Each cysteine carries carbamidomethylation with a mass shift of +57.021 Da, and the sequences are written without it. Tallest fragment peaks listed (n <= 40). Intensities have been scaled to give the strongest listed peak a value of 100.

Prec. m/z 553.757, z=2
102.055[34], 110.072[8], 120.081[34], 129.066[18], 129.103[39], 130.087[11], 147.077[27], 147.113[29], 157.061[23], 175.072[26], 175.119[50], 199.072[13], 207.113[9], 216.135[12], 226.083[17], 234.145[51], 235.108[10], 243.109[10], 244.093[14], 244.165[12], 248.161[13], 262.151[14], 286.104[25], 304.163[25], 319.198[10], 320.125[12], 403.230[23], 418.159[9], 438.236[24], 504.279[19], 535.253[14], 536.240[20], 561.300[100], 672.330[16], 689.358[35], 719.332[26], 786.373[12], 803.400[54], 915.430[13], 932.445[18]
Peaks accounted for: 175.119 = y1 +R | 304.163 = y2 +E | 403.230 = y3 +V | 504.279 = y4 +T | 561.300 = y5 +G | 689.358 = y6 +Q | 803.400 = y7 +N | 932.445 = y8 +E | 175.072 = b2 +SS | 418.159 = b4 +EN | 672.330 = y6-NH3 | 786.373 = y7-NH3 | 157.061 = b2-H2O | 286.104 = b3-H2O | 147.077 = a2 | 226.083 = int(EN-H2O) | 243.109 = int(NQ) | 244.093 = int(EN) | 102.055 = Imm-E
Proposed sequence: SSENQGTVER
Conf.: very strong, 99%
Intensity explained: 58%
Cleavages seen: 8 of 9
Species: Homo sapiens
Precursor neutral mass: 1105.499 Da
Order taken from the database: none

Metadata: The sample was obtained from Homo sapiens. Conditions of this sample: material: cell line; strain: A2780CP70. The digesting enzyme was trypsin. Tandem mass spectra were obtained by HCD.